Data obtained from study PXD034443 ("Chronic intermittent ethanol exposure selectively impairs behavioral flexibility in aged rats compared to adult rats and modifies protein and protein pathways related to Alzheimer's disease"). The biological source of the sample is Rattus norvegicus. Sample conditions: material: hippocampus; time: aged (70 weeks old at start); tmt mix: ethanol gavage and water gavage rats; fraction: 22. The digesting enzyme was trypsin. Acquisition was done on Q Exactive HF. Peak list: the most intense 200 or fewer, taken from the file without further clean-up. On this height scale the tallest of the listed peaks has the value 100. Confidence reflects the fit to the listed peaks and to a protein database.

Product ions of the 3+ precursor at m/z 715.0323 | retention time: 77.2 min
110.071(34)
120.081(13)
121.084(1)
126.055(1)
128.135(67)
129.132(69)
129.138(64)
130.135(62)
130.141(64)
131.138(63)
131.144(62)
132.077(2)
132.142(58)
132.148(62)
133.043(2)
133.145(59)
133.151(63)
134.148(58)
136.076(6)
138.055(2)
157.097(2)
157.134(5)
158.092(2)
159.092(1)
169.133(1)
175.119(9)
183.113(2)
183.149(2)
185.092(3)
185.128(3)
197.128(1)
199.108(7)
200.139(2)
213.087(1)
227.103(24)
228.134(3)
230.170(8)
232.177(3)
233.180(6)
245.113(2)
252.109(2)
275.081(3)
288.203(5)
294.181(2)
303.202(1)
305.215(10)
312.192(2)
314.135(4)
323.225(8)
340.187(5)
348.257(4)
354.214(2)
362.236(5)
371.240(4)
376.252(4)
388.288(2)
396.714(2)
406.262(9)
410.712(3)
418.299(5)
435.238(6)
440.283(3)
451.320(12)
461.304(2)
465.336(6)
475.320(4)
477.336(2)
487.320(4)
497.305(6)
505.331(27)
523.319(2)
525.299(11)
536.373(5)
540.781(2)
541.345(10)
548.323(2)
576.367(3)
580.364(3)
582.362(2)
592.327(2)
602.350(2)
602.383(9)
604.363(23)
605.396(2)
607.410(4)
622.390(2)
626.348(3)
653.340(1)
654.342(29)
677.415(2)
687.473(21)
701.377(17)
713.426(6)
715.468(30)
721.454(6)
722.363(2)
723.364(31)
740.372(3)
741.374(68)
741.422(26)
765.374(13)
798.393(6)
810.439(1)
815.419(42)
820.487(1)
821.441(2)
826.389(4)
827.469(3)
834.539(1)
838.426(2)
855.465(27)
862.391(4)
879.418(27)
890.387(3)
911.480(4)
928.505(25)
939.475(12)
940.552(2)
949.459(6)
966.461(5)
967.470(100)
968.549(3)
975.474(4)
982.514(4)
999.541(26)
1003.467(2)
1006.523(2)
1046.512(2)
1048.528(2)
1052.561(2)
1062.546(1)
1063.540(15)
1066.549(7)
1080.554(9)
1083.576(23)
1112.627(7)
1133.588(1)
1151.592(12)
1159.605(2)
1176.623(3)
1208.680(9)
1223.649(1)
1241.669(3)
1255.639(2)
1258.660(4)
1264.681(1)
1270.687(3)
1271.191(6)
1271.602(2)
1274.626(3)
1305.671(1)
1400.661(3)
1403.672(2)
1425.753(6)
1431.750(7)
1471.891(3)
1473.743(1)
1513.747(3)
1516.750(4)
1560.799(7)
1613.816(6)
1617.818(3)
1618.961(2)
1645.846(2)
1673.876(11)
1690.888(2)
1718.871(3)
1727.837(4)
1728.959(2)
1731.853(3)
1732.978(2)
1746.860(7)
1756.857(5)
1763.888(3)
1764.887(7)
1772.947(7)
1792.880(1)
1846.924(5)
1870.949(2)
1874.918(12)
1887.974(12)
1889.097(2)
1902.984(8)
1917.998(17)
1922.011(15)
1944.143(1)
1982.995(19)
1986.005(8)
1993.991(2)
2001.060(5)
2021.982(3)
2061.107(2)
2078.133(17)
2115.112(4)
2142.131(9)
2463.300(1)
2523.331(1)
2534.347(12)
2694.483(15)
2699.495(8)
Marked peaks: 175.119 y1 | 288.203 y2 | 435.238 y3 | 548.323 y4 | 765.374 y6 | 879.418 y7 | 1063.540 y9 | 1176.623 y10 | 1305.671 y11 | 653.340 y11++ | 362.236 b1 | 525.299 b2 | 654.342 b3 | 741.374 b4 | 838.426 b5 | 967.470 b6 | 1080.554 b7 | 1151.592 b8 | 1264.681 b9 | 158.092 y1-NH3 | 371.240 y3-CH4SO | 541.345 y5-CH4SO | 701.377 y6-CH4SO | 815.419 y7-CH4SO | 862.391 y7-NH3 | 928.505 y8-CH4SO | 975.474 y8-NH3 | 999.541 y9-CH4SO | 1046.512 y9-NH3 | 1112.627 y10-CH4SO | 1159.605 y10-NH3 | 1241.669 y11-CH4SO | 1425.753 y13-CH4SO | 723.364 b4-H2O | 949.459 b6-H2O | 1062.546 b7-H2O | 1133.588 b8-H2O | 497.305 a2 | 626.348 a3 | 939.475 a6 | 1052.561 a7 | 314.135 internal ESP | 340.187 internal PEI | 133.043 imm. C(cam) | 136.076 imm. Y | 305.215 cleaved tag | 128.135 tag reporter | 129.132 tag reporter | 129.138 tag reporter | 130.135 tag reporter | 130.141 tag reporter | 131.138 tag reporter | 131.144 tag reporter | 132.142 tag reporter | 132.148 tag reporter | 133.145 tag reporter | 133.151 tag reporter | 134.148 tag reporter
Best hit: (tmtpro)-GYESPEIALNC(cam)GIM(ox)LR
How sure: 0.99
Modifications: a TMTpro tag on the N-terminus, carbamidomethylation on C11 and oxidation on M14
Monoisotopic mass: 2142.0774 Da
Precursor mass error: -1.1 ppm
Explained intensity: 62%
Cleavages seen: 14 of 15
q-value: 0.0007
Species: Rattus norvegicus
Observed mass: 2142.075 Da
Order not shown by the fragments: C11-G12